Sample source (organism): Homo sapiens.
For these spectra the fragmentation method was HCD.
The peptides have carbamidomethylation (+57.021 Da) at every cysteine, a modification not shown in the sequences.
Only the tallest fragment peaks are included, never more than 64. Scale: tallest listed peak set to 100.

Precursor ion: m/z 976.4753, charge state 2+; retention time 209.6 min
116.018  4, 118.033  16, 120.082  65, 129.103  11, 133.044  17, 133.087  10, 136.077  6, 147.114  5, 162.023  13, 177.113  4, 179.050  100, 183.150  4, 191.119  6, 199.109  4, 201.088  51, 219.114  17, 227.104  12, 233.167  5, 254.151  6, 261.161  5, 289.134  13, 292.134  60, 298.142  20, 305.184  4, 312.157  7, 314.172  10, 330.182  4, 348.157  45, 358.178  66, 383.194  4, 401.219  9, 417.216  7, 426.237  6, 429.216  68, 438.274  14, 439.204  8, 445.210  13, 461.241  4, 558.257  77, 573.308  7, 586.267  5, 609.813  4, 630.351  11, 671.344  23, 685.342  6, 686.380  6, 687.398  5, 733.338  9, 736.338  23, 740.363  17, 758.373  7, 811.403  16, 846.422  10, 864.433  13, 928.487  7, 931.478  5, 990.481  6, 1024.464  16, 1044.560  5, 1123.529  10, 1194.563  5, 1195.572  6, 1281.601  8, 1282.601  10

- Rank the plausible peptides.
  [Gln->pyro-Glu]-QVFAELSAVCKPEAFLC, 99%

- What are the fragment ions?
  179.05 (y1 +C); 292.13 (y2 +L); 439.20 (y3 +F); 736.34 (y6 +PEA); 864.43 (y7 +K); 1024.46 (y8 +C); 1123.53 (y9 +V); 1194.56 (y10 +A); 1281.60 (y11 +S); 358.18 (b3 +[Gln->pyro-Glu]-QVF); 429.22 (b4 +A); 558.26 (b5 +E); 671.34 (b6 +L); 758.37 (b7 +S); 928.49 (b9 +AV); 846.42 (y7-18); 740.36 (b7-18); 811.40 (b8-18); 330.18 (a3); 401.22 (a4); 191.12 (internal FA-28); 199.11 (internal PE-28); 201.09 (internal AE); 219.11 (internal FA); 227.10 (internal PE); 233.17 (internal FL-28); 261.16 (internal FL); 289.13 (internal CK); 298.14 (internal PEA); 314.17 (internal AEL); 348.16 (internal FAE); 426.24 (internal KPEA); 445.21 (internal PEAF); 461.24 (internal FAEL); 120.08 (F immonium); 133.04 (C(cam) immonium); 1195.57 (y10 13C); 1282.60 (y11 13C)

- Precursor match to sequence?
  The computed m/z is 976.4683; the error is therefore +7.2 ppm.

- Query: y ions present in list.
  y1, y2, y3, y6, y7, y8, y9, y10 and y11.